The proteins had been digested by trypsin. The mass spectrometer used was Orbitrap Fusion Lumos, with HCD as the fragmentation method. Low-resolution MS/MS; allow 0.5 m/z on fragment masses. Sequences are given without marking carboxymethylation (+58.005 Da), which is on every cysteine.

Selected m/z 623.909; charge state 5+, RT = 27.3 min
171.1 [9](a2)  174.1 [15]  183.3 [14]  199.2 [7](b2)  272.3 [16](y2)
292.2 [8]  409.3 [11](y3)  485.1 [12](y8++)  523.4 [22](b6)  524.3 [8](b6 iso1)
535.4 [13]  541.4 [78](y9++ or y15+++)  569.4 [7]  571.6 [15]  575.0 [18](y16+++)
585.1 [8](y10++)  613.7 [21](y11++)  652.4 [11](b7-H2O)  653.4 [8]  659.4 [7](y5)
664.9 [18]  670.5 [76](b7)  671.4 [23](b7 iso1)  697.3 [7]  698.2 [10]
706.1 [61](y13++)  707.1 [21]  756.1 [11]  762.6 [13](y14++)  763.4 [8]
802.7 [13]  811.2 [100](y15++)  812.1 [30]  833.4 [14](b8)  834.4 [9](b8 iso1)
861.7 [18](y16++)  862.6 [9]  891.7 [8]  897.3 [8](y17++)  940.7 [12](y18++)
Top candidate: TPPAGVFYQGW[Dioxidation]SATPIANGSLGHDIHHPR - 85%
Molecular formula: C140H203N41O41
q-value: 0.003
Observed mass: 3114.509 Da